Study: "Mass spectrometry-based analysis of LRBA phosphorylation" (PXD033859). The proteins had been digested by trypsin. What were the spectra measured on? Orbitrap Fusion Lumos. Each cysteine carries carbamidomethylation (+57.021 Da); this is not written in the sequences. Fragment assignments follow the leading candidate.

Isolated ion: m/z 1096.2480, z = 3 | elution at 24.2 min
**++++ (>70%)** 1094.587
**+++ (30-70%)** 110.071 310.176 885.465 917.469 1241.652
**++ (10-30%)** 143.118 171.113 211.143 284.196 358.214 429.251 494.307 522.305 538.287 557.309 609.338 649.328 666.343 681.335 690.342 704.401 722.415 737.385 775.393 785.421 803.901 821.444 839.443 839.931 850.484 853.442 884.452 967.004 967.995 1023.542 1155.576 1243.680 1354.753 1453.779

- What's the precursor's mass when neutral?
  From (m/z − 1.00728) × 3 we get 3285.722 Da.

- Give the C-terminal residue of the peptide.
  Lysine, i.e. K.

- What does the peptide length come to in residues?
  30 residues in total.

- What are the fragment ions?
  * 310.176 = y2 +YK
* 538.287 = y4 +LD
* 666.343 = y5 +Q
* 737.385 = y6 +A
* 884.452 = y7 +F
* 1094.587 = y9 +PL
* 1241.652 = y10 +F
* 1354.753 = y11 +L
* 171.113 = b2 +AV
* 284.196 = b3 +L
* 522.305 = b5 +TH
* 609.338 = b6 +S
* 722.415 = b7 +I
* 850.484 = b8 +Q
* 1155.576 = b11 +SAM(ox)
* 690.342 = b13^2 +HS
* 775.393 = b15^2 +IG
* 803.901 = b16^2 +G
* 853.442 = b17^2 +V
* 917.469 = b18^2 +Q
* 967.004 = b19^2 +V
* 1023.542 = b20^2 +L
* 649.328 = y5-NH3
* 704.401 = b7-H2O
* 681.335 = b13-H2O^2
* 143.118 = a2
* 494.307 = a5
* 211.143 = internal-PL
* 358.214 = internal-LFP
* 429.251 = internal-PLFA
* 557.309 = internal-PLFAQ
* 110.071 = imm H

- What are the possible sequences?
  1) AVLTHSIQSAM(ox)HSIGGVQVLFPLFAQLDYK: very high

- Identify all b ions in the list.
  b2, b3, b5, b6, b7, b8, b11, b13, b15, b16, b17, b18, b19 and b20.

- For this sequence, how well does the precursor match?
  By calculation the m/z is 1096.2479, which means an error of +0.1 ppm.

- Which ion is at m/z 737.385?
  m/z 737.385 = y6; the last 6 residues (AQLDYK), charge 1+.